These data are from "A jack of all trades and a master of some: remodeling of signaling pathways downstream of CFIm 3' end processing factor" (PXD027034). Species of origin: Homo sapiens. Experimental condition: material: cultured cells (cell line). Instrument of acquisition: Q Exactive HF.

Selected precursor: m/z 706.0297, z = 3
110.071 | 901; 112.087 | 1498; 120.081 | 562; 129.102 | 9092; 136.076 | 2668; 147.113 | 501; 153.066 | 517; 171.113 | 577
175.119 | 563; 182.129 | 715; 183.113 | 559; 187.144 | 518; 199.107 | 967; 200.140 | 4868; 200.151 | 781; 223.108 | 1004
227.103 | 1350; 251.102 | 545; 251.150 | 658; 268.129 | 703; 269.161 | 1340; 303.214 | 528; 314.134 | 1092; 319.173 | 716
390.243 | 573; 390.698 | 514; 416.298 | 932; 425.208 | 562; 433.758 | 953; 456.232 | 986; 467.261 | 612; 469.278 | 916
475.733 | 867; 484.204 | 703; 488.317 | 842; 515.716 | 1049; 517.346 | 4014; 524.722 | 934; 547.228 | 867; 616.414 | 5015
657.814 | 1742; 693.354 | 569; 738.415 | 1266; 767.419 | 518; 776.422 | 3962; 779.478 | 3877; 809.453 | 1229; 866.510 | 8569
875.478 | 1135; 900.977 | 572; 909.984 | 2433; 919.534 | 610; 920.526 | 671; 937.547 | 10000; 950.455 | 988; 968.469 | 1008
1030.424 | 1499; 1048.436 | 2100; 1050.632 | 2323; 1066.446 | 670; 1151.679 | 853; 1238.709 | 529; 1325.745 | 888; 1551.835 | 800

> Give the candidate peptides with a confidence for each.
AKS(ph)PTPESSTIASYVTLRK [strong, 95%]

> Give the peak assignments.
mz,ion
112.087,imm(R-NH3)
129.102,y1-H2O
136.076,imm(Y)
147.113,y1
171.113,int PT-CO
182.129,b2-H2O
183.113,b2-NH3
199.107,int PT
200.140,b2
223.108,int SY-CO
227.103,int PE
251.102,int SY
269.161,b3-H3PO4
303.214,y2
314.134,int PES
390.243,y6^2
390.698,b8-H3PO4^2
416.298,y3
425.208,int PTPE
433.758,y7^2
467.261,b5-H3PO4
469.278,y8^2
517.346,y4
524.722,b10-H2O^2
547.228,b5-H2O
616.414,y5
693.354,b7-H3PO4
767.419,y14-H2O^2
776.422,y14^2
779.478,y6
866.510,y7
875.478,y16^2
909.984,y17-H3PO4^2
919.534,y8-H2O
920.526,y8-NH3
937.547,y8
950.455,y17-NH3^2
968.469,b10-H3PO4
1048.436,b10-H2O
1050.632,y9
1066.446,b10
1151.679,y10
1238.709,y11
1325.745,y12
1551.835,y14